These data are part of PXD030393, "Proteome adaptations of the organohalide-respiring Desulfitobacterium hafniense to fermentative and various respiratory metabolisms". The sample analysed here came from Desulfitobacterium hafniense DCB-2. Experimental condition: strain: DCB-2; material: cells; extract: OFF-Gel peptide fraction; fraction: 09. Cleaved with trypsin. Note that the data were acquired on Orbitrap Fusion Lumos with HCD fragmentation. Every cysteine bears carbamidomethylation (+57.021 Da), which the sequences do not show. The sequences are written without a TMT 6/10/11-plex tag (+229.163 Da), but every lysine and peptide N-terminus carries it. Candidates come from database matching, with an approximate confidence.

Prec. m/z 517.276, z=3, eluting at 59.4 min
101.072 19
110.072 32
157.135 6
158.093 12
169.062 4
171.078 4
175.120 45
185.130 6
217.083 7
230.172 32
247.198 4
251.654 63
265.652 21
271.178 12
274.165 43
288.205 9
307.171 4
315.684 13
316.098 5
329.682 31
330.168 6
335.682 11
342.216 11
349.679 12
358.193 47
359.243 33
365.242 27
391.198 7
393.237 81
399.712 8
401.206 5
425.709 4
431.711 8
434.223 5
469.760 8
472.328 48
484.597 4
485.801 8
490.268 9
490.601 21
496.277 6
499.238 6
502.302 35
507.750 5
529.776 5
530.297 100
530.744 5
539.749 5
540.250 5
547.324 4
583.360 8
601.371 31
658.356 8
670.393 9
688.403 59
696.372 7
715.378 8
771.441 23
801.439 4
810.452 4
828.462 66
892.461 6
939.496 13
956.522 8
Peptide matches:
1. YHQGM(ox)SEIALR: 99%
Calculated monoisotopic mass: 1548.7922 Da | Explained intensity: 76% | Protein match: Aldo/keto reductase (Dhaf_2587, B8FVA5) | Position in protein: 48-58 | Species: Desulfitobacterium hafniense | Residues whose order the peaks leave open: none
Fragment matches:
- 101.07: imm Q
- 110.07: imm H
- 157.14: int(IA-CO)
- 158.09: y1-NH3+
- 175.12: y1+
- 185.13: int(IA)
- 217.08: int(SE)
- 230.17: cleaved tag
- 265.65: b2++
- 271.18: y2-NH3+
- 288.21: y2+
- 329.68: b3++
- 330.17: int(SEI)
- 342.22: y3-NH3+
- 349.68: b4-NH3++
- 358.19: b4++
- 359.24: y3+
- 365.24: a1+
- 393.24: b1+
- 401.21: int(SEIA)
- 431.71: b5++
- 472.33: y4+
- 502.30: a2+
- 530.30: b2+
- 530.74: b7-H2O++
- 539.75: b7++
- 540.25: b7++ M+1
- 583.36: y5-H2O+
- 601.37: y5+
- 658.36: b3+
- 670.39: y6-H2O+
- 688.40: y6+
- 715.38: b4+
- 771.44: y7-CH4SO+
- 828.46: y8-CH4SO+
- 892.46: y8+
- 956.52: y9-CH4SO+